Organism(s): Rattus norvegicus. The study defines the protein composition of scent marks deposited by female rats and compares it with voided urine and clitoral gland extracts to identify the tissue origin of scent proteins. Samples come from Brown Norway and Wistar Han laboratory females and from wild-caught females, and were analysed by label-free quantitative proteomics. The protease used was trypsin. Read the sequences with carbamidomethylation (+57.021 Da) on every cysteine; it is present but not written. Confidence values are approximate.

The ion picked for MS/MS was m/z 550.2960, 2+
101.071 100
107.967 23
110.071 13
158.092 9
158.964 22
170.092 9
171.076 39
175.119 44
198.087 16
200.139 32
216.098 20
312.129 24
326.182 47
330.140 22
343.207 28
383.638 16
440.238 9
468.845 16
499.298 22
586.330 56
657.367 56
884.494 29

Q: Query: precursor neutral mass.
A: 1098.577 Da, which is the difference m/z − 1.00728 multiplied by 2.

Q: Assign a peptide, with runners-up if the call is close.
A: GASNLASGVPAR
Reliability: secure, 99%
Other contenders: none in contention

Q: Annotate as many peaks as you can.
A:
- a2, 101.071
- y1-NH3, 158.092
- y1, 175.119
- b3-H2O, 198.087
- b3, 216.098
- b4-H2O, 312.129
- y3-NH3, 326.182
- b4, 330.140
- y3, 343.207
- y5, 499.298
- y6, 586.330
- y7, 657.367
- y9, 884.494

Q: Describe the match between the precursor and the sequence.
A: The calculated value is m/z 550.2964, and the resulting error is -0.7 ppm.

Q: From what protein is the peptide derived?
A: RCG53373 (rCG_53373, A6KMZ1), residues 69 to 80 (shared; other genes: 1).

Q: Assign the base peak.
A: The annotation at m/z 101.071 is a2, which stands for the first 2 residues (GA), charge 1+, minus CO.